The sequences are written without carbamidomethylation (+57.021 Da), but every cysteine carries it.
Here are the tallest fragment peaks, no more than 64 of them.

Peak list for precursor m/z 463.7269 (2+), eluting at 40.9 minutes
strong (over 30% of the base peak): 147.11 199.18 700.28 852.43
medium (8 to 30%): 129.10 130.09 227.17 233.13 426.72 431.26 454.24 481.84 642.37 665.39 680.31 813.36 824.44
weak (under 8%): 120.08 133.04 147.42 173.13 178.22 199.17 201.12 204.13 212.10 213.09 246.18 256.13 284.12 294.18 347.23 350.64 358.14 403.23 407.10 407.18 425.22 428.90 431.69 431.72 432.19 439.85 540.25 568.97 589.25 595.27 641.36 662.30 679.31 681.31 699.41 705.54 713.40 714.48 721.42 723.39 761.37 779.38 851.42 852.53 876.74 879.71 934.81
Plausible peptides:
#1 LLCDMFK: secure
Calculated mass: 925.4401 Da
Share of listed intensity explained: 46%
Bonds covered: 6 of 6
Observed mass: 925.439 Da
Order not fixed by the main ion series: none
Peak annotations: 120.08 is F immonium, 129.10 is y1-H2O, 130.09 is y1-NH3, 133.04 is C(cam) immonium, 147.11 is y1, 199.18 is a2, 227.17 is b2, 294.18 is y2, 350.64 is y5²⁺, 407.10 is internal CDM, 407.18 is y6²⁺, 425.22 is y3, 540.25 is y4, 700.28 is y5, 813.36 is y6

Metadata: Recorded for this sample: run type: standard. These are HCD spectra. Source: synthetic peptides.